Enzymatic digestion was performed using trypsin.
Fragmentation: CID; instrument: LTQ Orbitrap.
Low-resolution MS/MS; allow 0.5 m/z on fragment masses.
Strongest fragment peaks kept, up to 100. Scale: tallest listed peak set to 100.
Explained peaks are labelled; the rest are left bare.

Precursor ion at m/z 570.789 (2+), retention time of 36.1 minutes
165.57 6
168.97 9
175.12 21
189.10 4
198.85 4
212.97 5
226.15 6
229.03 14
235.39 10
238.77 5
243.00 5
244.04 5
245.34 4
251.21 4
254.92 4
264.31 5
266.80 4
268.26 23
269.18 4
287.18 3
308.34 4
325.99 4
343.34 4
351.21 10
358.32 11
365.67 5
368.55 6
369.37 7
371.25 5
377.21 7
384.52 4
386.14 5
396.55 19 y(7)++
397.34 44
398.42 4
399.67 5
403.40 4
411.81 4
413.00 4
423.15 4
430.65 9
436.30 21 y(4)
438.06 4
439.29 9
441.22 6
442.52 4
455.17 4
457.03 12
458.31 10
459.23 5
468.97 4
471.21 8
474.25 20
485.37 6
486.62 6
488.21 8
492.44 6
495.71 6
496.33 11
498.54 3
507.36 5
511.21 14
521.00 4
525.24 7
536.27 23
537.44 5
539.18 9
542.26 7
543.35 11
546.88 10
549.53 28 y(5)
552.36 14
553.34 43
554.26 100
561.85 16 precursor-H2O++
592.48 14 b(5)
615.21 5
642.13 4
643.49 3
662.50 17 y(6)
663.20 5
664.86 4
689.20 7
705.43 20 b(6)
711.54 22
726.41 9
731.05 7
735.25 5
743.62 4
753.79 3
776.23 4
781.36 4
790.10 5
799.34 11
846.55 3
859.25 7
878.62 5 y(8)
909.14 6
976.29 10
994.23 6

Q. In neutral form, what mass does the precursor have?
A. Neutral mass = 2 × (m/z − 1.00728) = 1139.563 Da.

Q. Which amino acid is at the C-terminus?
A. It is lysine (K).

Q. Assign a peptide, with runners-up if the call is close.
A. DFSEIIAM(+15.99)AK
ID confidence: strong

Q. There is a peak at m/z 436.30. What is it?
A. The ion at m/z 436.30 is y(4), corresponding to the last 4 residues (AMAK), charge 1+.

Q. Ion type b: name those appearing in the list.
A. b5 and b6.

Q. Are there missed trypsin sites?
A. Zero missed sites.

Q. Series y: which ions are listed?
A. y4, y5, y6, y7 and y8.